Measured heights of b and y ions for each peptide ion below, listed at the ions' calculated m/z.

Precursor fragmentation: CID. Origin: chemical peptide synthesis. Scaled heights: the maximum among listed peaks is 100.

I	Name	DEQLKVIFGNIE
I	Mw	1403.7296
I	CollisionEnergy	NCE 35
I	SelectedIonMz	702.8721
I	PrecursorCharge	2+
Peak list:
- 245.077 [1] [b2+]
- 261.145 [8] [y2+]
- 357.195 [1] [b6++]
- 373.135 [7] [b3+]
- 375.187 [2] [y3+]
- 413.737 [1] [b7++]
- 432.209 [24] [y4+]
- 460.266 [1] [y8++]
- 486.219 [15] [b4+]
- 487.271 [3] [b8++]
- 515.782 [1] [b9++]
- 572.803 [17] [b10++]
- 579.277 [58] [y5+]
- 614.314 [7] [b5+]
- 629.346 [100] [b11++]
- 645.359 [2] [y11++]
- 692.361 [8] [y6+]
- 713.383 [13] [b6+]
- 791.430 [14] [y7+]
- 826.467 [79] [b7+]
- 919.525 [11] [y8+]
- 973.535 [52] [b8+]
- 1030.557 [6] [b9+]
- 1032.609 [5] [y9+]
- 1144.600 [21] [b10+]
- 1160.667 [1] [y10+]
- 1257.684 [4] [b11+]
- 1289.710 [1] [y11+]

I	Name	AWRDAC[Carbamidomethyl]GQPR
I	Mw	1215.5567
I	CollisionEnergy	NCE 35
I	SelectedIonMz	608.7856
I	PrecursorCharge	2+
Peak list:
- 175.119 [3] [y1+]
- 258.124 [9] [b2+]
- 272.172 [16] [y2+]
- 309.145 [3] [y5++]
- 400.230 [4] [y3+]
- 402.177 [1] [y7++]
- 409.174 [2] [b7++]
- 414.225 [16] [b3+]
- 457.252 [20] [y4+]
- 473.203 [4] [b8++]
- 480.227 [13] [y8++]
- 521.730 [5] [b9++]
- 529.252 [51] [b4+]
- 573.267 [14] [y9++]
- 600.289 [100] [b5+]
- 617.282 [18] [y5+]
- 688.320 [77] [y6+]
- 760.320 [10] [b6+]
- 803.346 [59] [y7+]
- 817.341 [12] [b7+]
- 945.400 [75] [b8+]
- 959.448 [1] [y8+]
- 1042.452 [9] [b9+]

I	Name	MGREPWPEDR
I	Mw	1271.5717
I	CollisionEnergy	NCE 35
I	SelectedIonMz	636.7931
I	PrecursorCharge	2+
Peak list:
- 189.069 [2] [b2+]
- 286.136 [2] [b5++]
- 290.146 [57] [y2+]
- 345.170 [21] [b3+]
- 379.176 [2] [b6++]
- 400.190 [3] [y6++]
- 419.188 [2] [y3+]
- 474.213 [36] [b4+]
- 492.224 [3] [b8++]
- 516.241 [39] [y4+]
- 542.762 [23] [y8++]
- 549.737 [4] [b9++]
- 571.266 [10] [b5+]
- 571.273 [10] [y9++]
- 702.321 [5] [y5+]
- 757.345 [54] [b6+]
- 799.373 [94] [y6+]
- 854.398 [3] [b7+]
- 928.416 [18] [y7+]
- 983.440 [97] [b8+]
- 1084.517 [8] [y8+]
- 1098.467 [100] [b9+]
- 1141.538 [1] [y9+]

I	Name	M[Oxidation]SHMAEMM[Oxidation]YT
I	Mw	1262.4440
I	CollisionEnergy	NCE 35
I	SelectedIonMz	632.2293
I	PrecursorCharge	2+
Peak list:
- 235.075 [1] [b2+]
- 283.129 [17] [y2+]
- 352.131 [1] [b6++]
- 372.134 [2] [b3+]
- 417.651 [1] [b7++]
- 430.164 [6] [y3+]
- 491.168 [21] [b8++]
- 503.174 [3] [b4+]
- 515.196 [14] [y8++]
- 558.712 [31] [y9++]
- 561.205 [11] [y4+]
- 572.700 [100] [b9++]
- 574.211 [9] [b5+]
- 690.247 [6] [y5+]
- 703.254 [12] [b6+]
- 761.284 [2] [y6+]
- 834.294 [12] [b7+]
- 892.325 [1] [y7+]
- 981.330 [58] [b8+]
- 1029.384 [1] [y8+]
- 1116.416 [1] [y9+]
- 1144.393 [3] [b9+]

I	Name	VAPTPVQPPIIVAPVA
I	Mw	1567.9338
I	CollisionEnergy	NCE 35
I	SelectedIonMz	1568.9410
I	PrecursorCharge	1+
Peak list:
- 456.282 [1] [y5+]
- 466.266 [1] [b5+]
- 565.334 [1] [b6+]
- 569.366 [1] [y6+]
- 693.393 [6] [b7+]
- 779.503 [1] [y8+]
- 790.446 [3] [b8+]
- 876.555 [91] [y9+]
- 887.499 [2] [b9+]
- 1000.583 [11] [b10+]
- 1004.614 [15] [y10+]
- 1103.682 [1] [y11+]
- 1113.667 [43] [b11+]
- 1200.735 [31] [y12+]
- 1212.735 [55] [b12+]
- 1283.772 [100] [b13+]
- 1301.783 [2] [y13+]
- 1380.825 [5] [b14+]
- 1398.836 [59] [y14+]
- 1469.873 [2] [y15+]
- 1479.893 [35] [b15+]

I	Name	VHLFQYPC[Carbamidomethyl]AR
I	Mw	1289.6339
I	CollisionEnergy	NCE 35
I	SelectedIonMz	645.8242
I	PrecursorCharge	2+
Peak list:
- 237.135 [41] [b2+]
- 246.156 [1] [y2+]
- 313.176 [1] [b5++]
- 350.219 [42] [b3+]
- 406.187 [2] [y3+]
- 443.235 [1] [b7++]
- 471.219 [5] [y7++]
- 497.287 [12] [b4+]
- 503.239 [45] [y4+]
- 558.768 [4] [b9++]
- 596.290 [40] [y9++]
- 625.346 [18] [b5+]
- 666.303 [37] [y5+]
- 788.409 [35] [b6+]
- 794.361 [32] [y6+]
- 885.462 [3] [b7+]
- 941.430 [85] [y7+]
- 1045.492 [1] [b8+]
- 1054.514 [100] [y8+]
- 1116.530 [5] [b9+]

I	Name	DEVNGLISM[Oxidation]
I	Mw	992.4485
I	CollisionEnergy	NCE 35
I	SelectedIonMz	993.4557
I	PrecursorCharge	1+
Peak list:
- 344.145 [16] [b3+]
- 366.169 [30] [y3+]
- 458.188 [8] [b4+]
- 479.253 [32] [y4+]
- 515.210 [14] [b5+]
- 536.275 [28] [y5+]
- 628.294 [60] [b6+]
- 650.318 [33] [y6+]
- 741.378 [100] [b7+]
- 749.386 [12] [y7+]
- 828.410 [23] [b8+]
- 878.429 [1] [y8+]

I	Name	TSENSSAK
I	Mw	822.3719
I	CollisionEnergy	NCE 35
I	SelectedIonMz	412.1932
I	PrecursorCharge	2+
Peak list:
- 147.113 [10] [y1+]
- 189.087 [45] [b2+]
- 305.182 [7] [y3+]
- 318.130 [9] [b3+]
- 318.153 [9] [y6++]
- 432.173 [7] [b4+]
- 506.257 [16] [y5+]
- 519.205 [12] [b5+]
- 606.237 [9] [b6+]
- 635.299 [100] [y6+]
- 677.274 [4] [b7+]
- 722.332 [8] [y7+]

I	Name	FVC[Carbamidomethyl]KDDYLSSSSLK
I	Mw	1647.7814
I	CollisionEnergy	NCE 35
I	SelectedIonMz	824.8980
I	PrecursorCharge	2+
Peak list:
- 247.144 [2] [b2+]
- 260.197 [1] [y2+]
- 347.229 [3] [y3+]
- 361.208 [1] [y7++]
- 407.175 [9] [b3+]
- 434.261 [3] [y4+]
- 464.697 [1] [b7++]
- 500.253 [1] [y9++]
- 521.239 [7] [b8++]
- 521.293 [7] [y5+]
- 535.270 [2] [b4+]
- 557.767 [1] [y10++]
- 564.755 [1] [b9++]
- 608.271 [24] [b10++]
- 608.325 [24] [y6+]
- 621.814 [3] [y11++]
- 650.297 [7] [b5+]
- 695.303 [1] [b12++]
- 701.830 [100] [y12++]
- 721.409 [15] [y7+]
- 751.364 [12] [y13++]
- 751.845 [12] [b13++]
- 765.324 [14] [b6+]
- 884.472 [25] [y8+]
- 928.387 [6] [b7+]
- 999.499 [20] [y9+]
- 1041.471 [11] [b8+]
- 1114.526 [58] [y10+]
- 1128.503 [4] [b9+]
- 1215.535 [2] [b10+]
- 1242.621 [24] [y11+]
- 1302.567 [2] [b11+]
- 1389.599 [2] [b12+]
- 1402.652 [14] [y12+]
- 1501.720 [1] [y13+]
- 1502.683 [4] [b13+]